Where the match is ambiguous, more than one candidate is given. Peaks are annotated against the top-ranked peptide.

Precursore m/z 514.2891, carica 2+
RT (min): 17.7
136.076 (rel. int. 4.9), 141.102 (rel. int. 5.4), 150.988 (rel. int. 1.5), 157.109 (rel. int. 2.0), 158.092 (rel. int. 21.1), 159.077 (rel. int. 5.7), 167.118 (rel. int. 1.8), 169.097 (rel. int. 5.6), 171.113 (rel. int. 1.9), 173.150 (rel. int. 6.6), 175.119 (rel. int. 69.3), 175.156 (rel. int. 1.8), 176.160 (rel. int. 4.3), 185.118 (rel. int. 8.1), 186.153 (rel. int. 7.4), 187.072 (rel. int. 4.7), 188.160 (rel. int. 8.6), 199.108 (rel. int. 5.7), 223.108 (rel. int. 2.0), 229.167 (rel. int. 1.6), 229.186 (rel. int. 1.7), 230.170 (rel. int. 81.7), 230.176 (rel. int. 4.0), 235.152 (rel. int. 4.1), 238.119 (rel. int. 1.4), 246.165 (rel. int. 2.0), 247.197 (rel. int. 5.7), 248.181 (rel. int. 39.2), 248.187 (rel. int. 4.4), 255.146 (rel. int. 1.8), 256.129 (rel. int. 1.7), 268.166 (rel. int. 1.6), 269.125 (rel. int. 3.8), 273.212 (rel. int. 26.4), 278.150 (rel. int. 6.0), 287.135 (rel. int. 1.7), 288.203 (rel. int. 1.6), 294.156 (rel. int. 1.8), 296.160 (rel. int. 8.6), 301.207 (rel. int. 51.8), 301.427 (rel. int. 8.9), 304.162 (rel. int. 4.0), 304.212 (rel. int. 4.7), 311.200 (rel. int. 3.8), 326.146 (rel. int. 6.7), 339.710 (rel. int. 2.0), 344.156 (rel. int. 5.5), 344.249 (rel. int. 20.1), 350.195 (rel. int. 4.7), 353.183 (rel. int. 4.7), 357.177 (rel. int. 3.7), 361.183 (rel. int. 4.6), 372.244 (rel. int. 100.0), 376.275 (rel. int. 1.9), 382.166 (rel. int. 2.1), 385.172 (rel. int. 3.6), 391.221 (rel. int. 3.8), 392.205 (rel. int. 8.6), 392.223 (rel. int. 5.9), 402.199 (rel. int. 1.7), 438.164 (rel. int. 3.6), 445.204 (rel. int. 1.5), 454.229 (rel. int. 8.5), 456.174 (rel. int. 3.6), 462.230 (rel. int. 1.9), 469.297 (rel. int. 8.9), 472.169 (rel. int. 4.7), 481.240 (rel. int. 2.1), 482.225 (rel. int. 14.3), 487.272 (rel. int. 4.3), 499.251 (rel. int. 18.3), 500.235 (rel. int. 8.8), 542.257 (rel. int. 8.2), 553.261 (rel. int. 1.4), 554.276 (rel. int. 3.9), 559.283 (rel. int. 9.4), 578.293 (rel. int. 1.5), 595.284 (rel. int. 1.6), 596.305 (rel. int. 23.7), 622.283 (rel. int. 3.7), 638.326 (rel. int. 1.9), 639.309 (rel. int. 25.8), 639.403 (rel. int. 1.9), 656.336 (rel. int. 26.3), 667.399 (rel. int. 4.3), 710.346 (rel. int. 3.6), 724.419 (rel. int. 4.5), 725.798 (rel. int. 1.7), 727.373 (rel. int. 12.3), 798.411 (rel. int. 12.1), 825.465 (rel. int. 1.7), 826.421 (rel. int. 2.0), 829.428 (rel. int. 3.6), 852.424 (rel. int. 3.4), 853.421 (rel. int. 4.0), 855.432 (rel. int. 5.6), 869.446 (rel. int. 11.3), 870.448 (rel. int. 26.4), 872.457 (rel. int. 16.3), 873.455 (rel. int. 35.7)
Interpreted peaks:
| m/z | ion |
|---|---|
| 175.119 | y1 |
| 304.162 | y2 |
| 361.183 | y3 |
| 462.230 | y4 |
| 559.283 | y5 |
| 656.336 | y6 |
| 727.373 | y7 |
| 301.207 | b1 |
| 372.244 | b2 |
| 469.297 | b3 |
| 667.399 | b5 |
| 724.419 | b6 |
| 157.109 | y1-H2O |
| 158.092 | y1-NH3 |
| 287.135 | y2-NH3 |
| 344.156 | y3-NH3 |
| 445.204 | y4-NH3 |
| 223.108 | y4-NH3++ |
| 542.257 | y5-NH3 |
| 638.326 | y6-H2O |
| 639.309 | y6-NH3 |
| 710.346 | y7-NH3 |
| 273.212 | a1 |
| 344.249 | a2 |
| 639.403 | a5 |
| 141.102 | internal-AP-CO |
| 159.077 | internal-TG |
| 169.097 | internal-AP |
| 171.113 | internal-PT-CO |
| 187.072 | internal-GE |
| 199.108 | internal-PT |
| 238.119 | internal-PTG-H2O |
| 256.129 | internal-PTG |
| 278.150 | internal-PPT-H2O |
| 296.160 | internal-PPT |
| 353.183 | internal-PPTG |
| 385.172 | internal-PTGE |
| 482.225 | internal-PPTGE |
| 230.170 | tag ion |
Likeliest peptide: (tmt)-AAPPTGER (prob. 0.99)
Calculated monoisotopic mass: 1026.5661 Da; Error: -2.4 ppm; Bond coverage: 7 of 7; Residues the ladder does not order: none

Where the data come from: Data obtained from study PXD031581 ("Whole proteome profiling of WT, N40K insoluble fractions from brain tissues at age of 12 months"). The sample was prepared from Mus musculus. The proteins underwent trypsin digestion. Instrument = Q Exactive HF; fragmentation = HCD.